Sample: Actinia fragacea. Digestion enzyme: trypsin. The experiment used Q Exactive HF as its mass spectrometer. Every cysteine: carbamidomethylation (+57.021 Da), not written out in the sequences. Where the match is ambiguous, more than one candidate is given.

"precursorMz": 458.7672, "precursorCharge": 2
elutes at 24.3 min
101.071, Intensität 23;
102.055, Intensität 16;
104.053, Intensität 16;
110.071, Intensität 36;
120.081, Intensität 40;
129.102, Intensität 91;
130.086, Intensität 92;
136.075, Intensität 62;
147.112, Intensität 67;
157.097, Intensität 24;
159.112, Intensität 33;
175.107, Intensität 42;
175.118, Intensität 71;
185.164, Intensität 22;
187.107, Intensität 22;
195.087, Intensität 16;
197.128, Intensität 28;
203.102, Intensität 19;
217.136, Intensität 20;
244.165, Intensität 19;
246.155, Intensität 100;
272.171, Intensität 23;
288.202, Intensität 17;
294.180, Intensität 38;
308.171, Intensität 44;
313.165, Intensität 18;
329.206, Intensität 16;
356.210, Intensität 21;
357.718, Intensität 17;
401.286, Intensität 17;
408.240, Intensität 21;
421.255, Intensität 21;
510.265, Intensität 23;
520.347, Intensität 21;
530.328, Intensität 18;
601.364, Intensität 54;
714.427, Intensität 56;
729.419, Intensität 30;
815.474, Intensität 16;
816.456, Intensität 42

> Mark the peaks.
147.112,y1
294.180,y2
520.347,y4
329.206,y5++
714.427,y6
357.718,y6++
815.474,y7
408.240,y7++
203.102,b2
510.265,b5
129.102,y1-H2O
130.086,y1-NH3
175.107,a2
308.171,internal-GHL
421.255,internal-GHLI
110.071,imm(H)
120.081,imm(F)

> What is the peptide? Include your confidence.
{"TTGHLIFK": "99%"}

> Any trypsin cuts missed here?
Missed sites: 0.